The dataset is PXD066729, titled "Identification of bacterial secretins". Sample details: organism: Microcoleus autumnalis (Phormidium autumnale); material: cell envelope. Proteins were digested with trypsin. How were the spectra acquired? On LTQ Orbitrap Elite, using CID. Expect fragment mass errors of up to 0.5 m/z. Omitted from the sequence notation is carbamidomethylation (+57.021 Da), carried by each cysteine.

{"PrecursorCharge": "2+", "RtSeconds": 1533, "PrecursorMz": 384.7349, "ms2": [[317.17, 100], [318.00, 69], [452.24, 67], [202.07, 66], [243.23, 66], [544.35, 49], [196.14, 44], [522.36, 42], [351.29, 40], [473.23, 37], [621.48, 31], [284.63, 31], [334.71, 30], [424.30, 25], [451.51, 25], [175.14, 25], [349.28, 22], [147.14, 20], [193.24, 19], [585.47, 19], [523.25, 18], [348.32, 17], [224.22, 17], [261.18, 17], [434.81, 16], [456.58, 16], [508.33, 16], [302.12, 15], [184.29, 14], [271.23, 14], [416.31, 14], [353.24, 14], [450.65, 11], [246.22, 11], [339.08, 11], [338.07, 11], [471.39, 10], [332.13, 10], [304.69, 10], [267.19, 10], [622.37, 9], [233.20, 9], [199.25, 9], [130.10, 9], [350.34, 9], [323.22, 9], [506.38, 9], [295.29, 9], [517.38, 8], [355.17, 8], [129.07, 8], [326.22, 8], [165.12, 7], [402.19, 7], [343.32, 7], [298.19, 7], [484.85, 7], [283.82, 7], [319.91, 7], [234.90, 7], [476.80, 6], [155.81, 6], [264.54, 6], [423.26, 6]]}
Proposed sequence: (-17.03)-QLAGVAVK [confident]
Calculated monoisotopic mass: 767.4541 Da | Mass error: +1.4 ppm | Explained intensity: 26% | Neutral mass: 767.455 Da
Assignments: y1-H2O at 129.07 | y1-NH3 at 130.10 | y1 at 147.14 | y2 at 246.22 | y3 at 317.17 | b4 at 353.24 | y4 at 416.31 | b5 at 452.24 | y5 at 473.23 | y6 at 544.35